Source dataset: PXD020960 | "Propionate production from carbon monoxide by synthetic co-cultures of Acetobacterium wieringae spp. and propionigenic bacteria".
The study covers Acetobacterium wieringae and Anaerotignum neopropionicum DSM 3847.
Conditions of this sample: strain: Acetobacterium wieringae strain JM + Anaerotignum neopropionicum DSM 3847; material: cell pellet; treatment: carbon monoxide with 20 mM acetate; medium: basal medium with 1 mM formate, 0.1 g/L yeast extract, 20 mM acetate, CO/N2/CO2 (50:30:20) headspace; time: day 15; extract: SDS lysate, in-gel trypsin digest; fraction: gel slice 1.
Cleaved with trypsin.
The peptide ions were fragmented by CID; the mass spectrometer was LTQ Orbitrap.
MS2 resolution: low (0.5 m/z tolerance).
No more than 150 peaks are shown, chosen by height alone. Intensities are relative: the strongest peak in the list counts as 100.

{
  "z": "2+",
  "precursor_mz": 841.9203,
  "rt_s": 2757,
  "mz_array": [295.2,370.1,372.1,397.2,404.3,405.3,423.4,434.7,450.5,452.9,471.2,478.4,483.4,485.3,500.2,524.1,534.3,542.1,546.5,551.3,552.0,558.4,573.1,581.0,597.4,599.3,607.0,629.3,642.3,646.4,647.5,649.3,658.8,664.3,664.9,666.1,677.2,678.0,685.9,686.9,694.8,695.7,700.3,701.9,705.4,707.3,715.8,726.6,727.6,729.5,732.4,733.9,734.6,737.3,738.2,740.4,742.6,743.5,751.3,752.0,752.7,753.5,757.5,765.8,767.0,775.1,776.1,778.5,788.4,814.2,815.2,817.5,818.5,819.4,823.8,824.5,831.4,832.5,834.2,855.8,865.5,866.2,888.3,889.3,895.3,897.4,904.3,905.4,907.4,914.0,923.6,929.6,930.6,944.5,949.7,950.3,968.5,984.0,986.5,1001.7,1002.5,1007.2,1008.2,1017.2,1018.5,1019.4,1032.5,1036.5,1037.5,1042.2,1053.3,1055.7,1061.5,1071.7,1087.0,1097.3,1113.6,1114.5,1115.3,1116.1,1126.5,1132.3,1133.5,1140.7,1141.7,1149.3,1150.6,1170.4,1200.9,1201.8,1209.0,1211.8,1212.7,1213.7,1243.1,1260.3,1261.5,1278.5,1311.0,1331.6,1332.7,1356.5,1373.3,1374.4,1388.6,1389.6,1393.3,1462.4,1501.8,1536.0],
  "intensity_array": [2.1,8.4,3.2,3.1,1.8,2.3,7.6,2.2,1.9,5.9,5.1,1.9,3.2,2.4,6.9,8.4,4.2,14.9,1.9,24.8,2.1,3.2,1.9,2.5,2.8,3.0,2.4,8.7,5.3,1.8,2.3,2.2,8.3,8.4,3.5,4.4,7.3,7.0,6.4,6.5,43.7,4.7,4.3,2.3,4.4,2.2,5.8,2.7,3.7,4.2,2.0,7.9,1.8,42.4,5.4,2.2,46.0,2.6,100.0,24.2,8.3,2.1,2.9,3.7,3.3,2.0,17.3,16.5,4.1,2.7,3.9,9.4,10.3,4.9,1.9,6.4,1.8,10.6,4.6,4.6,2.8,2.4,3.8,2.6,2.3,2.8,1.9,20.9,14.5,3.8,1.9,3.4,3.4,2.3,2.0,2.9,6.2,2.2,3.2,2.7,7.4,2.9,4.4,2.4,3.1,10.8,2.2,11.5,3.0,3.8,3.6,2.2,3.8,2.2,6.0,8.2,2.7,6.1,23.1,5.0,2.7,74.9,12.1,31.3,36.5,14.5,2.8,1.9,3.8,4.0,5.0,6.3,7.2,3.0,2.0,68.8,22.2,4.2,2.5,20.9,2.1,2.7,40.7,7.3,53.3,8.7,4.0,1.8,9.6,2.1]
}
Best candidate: AFADELEENLKAGIY
Certainty: 99%
Competing matches: none
Modifications: none
Molecular formula: C76H115N17O26
Precursor mass error: +3.6 ppm
Matched intensity: 47%
Cleavages seen: 11 of 14
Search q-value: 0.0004
From protein: R-phenyllactate dehydratase subunit alpha (fldB, A0A136WE19)
Residues: 251-265
Taxon: Anaerotignum neopropionicum
Neutral mass: 1681.826 Da
Peptide ends: one end was not made by the enzyme
Residues whose order the peaks leave open: A1-D4
Peak assignments: y2 at 295.2, y5 at 551.3, b6-H2O at 629.3, y6 at 664.3, b13++ at 694.8, b14++ at 751.3, b7 at 776.1, y7 at 778.5, b8 at 905.4, y8 at 907.4, y9-H2O at 1018.5, b9 at 1019.4, y9 at 1036.5, y9 13C at 1037.5, b10-H2O at 1114.5, b10-NH3 at 1115.3, b10 at 1132.3, b10 13C at 1133.5, y10 at 1149.3, b11 at 1260.3, b11 13C at 1261.5, y11 at 1278.5, b12 at 1331.6, b12 13C at 1332.7, b13 at 1388.6, b13 13C at 1389.6, b14 at 1501.8